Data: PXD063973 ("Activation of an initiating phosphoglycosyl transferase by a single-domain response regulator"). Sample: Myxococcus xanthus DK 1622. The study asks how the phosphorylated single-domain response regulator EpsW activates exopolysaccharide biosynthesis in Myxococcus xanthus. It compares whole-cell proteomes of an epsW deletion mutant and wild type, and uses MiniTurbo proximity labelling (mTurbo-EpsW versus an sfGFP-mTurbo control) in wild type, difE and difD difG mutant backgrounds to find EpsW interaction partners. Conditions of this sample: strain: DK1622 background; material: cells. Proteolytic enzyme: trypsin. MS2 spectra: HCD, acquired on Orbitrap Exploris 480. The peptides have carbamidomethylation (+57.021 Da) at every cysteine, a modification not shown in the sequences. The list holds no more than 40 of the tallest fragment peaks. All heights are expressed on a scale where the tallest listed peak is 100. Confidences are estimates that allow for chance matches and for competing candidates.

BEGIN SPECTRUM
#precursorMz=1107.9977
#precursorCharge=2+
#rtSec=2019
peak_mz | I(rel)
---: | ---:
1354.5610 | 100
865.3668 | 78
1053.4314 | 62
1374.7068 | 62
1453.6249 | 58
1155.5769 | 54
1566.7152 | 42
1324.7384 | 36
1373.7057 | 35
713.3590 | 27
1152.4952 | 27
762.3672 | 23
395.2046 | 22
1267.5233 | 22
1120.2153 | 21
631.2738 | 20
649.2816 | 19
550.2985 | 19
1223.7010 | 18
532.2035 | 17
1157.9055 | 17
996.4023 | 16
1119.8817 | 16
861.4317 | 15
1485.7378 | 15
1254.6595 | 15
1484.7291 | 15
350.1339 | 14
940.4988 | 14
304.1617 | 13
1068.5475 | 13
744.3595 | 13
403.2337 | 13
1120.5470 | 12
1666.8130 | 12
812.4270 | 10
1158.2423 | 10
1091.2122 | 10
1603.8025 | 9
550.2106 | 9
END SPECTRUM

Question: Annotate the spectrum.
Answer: 1354.56: y12, 865.37: y7, 1053.43: y9, 1453.62: y13, 1566.72: y14, 1152.50: y10, 762.37: b7, 395.20: y3, 1267.52: y11, 631.27: b6-H2O, 649.28: b6, 532.20: b5-H2O, 996.40: y8, 861.43: b8, 350.13: internal SFD, 744.36: b7-H2O, 550.21: b5

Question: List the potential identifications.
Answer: EASFDVLVSDVGMPEEDGYR
Posterior probability: 99%

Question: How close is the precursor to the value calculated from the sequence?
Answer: Calculation gives m/z 1107.9966, hence an error of +1.0 ppm.